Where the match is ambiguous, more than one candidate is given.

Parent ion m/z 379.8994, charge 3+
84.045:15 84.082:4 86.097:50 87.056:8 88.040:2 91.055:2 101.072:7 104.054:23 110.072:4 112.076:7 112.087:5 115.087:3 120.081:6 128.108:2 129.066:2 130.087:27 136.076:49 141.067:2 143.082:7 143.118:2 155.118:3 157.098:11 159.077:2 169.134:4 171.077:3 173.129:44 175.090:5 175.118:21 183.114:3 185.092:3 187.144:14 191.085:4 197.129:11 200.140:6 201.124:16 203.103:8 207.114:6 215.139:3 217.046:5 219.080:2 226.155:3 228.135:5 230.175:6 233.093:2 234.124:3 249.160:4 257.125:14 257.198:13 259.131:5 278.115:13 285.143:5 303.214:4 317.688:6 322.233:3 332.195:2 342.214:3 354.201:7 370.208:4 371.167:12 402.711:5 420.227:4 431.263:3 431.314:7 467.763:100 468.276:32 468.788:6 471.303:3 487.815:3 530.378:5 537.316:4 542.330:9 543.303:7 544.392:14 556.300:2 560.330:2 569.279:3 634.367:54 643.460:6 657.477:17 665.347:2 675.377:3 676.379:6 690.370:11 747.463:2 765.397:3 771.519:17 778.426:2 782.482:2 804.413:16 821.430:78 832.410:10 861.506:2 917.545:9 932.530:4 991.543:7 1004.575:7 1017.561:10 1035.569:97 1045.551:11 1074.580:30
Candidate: YISMIVKKR
Estimated confidence: almost certain
Modified residues: none
Molecular formula: C52H92N14O12S
Monoisotopic mass: 1136.6740 Da
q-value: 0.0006
Protein's organism: Homo sapiens
Observed mass: 1136.676 Da
Order taken from the database: I2-M4
Fragment ions:
mz,ion
84.08,imm. K-NH3
86.10,imm. L/I
104.05,imm. M
112.09,imm. R-NH3
136.08,imm. Y
175.12,y1
249.16,a2
303.21,y2
322.23,y5^2+
431.31,y3
487.82,y8^2+
530.38,y4
643.46,y5

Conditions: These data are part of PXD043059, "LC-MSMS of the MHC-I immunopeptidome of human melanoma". The material is from Homo sapiens. Tissue or cell lysis in CHAPS buffer, MHC I immunoprecipitation with W6/32 antibody beads, acid elution, C18 stage-tip peptide isolation; nanoLC-MS/MS on Orbitrap (Q Exactive HF / HF-X), positive mode, data-dependent acquisition. Conditions of this sample: extract: MHC class I immunoprecipitated peptides. The peptides were measured without protease digestion.